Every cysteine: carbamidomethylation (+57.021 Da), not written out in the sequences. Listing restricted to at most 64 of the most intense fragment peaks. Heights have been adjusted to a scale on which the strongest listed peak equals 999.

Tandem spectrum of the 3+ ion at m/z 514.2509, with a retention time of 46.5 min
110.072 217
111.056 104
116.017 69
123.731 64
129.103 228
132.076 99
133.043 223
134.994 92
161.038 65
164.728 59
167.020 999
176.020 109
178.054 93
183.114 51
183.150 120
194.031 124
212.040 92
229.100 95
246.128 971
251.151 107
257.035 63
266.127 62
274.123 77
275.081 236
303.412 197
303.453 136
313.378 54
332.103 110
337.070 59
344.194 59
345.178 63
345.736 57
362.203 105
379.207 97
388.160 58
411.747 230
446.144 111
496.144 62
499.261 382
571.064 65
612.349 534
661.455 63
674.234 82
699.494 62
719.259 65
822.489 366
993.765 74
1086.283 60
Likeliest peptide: CINCGNPILHQSK - confident, 99%
Calculated mass: 1539.7286 Da
Error: +1.5 ppm
Matched intensity: 57%
From protein: Uncharacterized protein, isoform A (Dvir\GJ15143, B4LQS8)
Protein positions: 244-256
Taxon: Drosophila virilis
Order not fixed by the main ion series: C1-I2, C4-N6, P7-I8, Q11-K13
Peak annotations:
y3	362.203
y4	499.261
y5	612.349
y7	822.489
y7(2+)	411.747
b2	274.123
b3	388.160
b6	719.259
y1-18	129.103
y3-18	344.194
y3-17	345.178
a1	133.043
a2	246.128
int. LH	251.151
int. HQ	266.127
int. NC	275.081
int. NCG	332.103
int. LHQ	379.207
int. NCGN	446.144
imm H	110.072

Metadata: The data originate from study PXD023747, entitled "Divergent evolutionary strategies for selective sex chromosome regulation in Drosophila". The sample material stems from Drosophila virilis. The study asks how the dosage compensation complex selects X-chromosome binding sites in Drosophila virilis compared with D. melanogaster. FLAG-tagged virilis MSL2 was affinity-purified and its interacting proteins identified by label-free mass spectrometry against FLAG-only control pull-downs, with 4 biological replicates each. Experimental condition: treatment: FLAG pull-down of MSL2vir-FLAG; extract: anti-FLAG affinity purification, on-bead tryptic digest. Protein digestion was performed with trypsin. Peptides were fragmented with HCD and the spectra were recorded on Q Exactive HF.